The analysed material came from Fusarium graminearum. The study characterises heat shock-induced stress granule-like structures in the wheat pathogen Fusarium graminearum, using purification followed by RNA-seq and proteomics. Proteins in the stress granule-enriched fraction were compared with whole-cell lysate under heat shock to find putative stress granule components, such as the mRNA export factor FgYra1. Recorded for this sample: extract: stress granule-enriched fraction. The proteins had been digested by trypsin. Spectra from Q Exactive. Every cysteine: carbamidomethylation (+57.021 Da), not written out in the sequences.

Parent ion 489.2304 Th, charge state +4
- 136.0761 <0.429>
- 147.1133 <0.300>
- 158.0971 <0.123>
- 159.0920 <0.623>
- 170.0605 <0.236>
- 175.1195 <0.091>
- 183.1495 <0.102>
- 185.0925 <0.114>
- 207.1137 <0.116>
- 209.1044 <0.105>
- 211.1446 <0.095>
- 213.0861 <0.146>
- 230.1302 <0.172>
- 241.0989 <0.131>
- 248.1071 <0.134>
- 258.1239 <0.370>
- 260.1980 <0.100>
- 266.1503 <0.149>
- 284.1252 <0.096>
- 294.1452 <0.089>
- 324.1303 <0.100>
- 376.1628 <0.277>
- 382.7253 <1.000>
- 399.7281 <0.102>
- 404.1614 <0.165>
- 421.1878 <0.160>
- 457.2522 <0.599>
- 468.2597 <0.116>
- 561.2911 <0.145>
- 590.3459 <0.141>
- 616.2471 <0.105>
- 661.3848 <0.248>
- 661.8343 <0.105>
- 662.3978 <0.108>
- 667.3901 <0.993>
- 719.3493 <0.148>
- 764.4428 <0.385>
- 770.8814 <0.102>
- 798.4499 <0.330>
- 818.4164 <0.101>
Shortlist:
#1 WAYPDAEDAHHAGTTALK, 99%
Molecular formula: C87H124N24O28; Theoretical neutral mass: 1952.9017 Da; Precursor error: -4.7 ppm; Intensity explained: 37%; Bonds covered: 9 of 17; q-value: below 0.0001; Observed mass: 1952.892 Da; Order not shown by the fragments: W1-A2, P4-E7, D8-A9, G13-A16
Ion assignments:
- 136.0761 <0.429> [Y immonium]
- 147.1133 <0.300> [y1]
- 158.0971 <0.123> [?]
- 159.0920 <0.623> [W immonium]
- 170.0605 <0.236> [?]
- 175.1195 <0.091> [?]
- 183.1495 <0.102> [?]
- 185.0925 <0.114> [?]
- 207.1137 <0.116> [?]
- 209.1044 <0.105> [?]
- 211.1446 <0.095> [?]
- 213.0861 <0.146> [?]
- 230.1302 <0.172> [a2]
- 241.0989 <0.131> [?]
- 248.1071 <0.134> [?]
- 258.1239 <0.370> [b2]
- 260.1980 <0.100> [y2]
- 266.1503 <0.149> [?]
- 284.1252 <0.096> [internal-PDA]
- 294.1452 <0.089> [?]
- 324.1303 <0.100> [internal-DAH]
- 376.1628 <0.277> [?]
- 382.7253 <1.000> [?]
- 399.7281 <0.102> [y8^2+]
- 404.1614 <0.165> [?]
- 421.1878 <0.160> [b3]
- 457.2522 <0.599> [?]
- 468.2597 <0.116> [y9^2+]
- 561.2911 <0.145> [y11^2+]
- 590.3459 <0.141> [y6]
- 616.2471 <0.105> [?]
- 661.3848 <0.248> [y7]
- 661.8343 <0.105> [?]
- 662.3978 <0.108> [?]
- 667.3901 <0.993> [?]
- 719.3493 <0.148> [?]
- 764.4428 <0.385> [?]
- 770.8814 <0.102> [?]
- 798.4499 <0.330> [y8]
- 818.4164 <0.101> [?]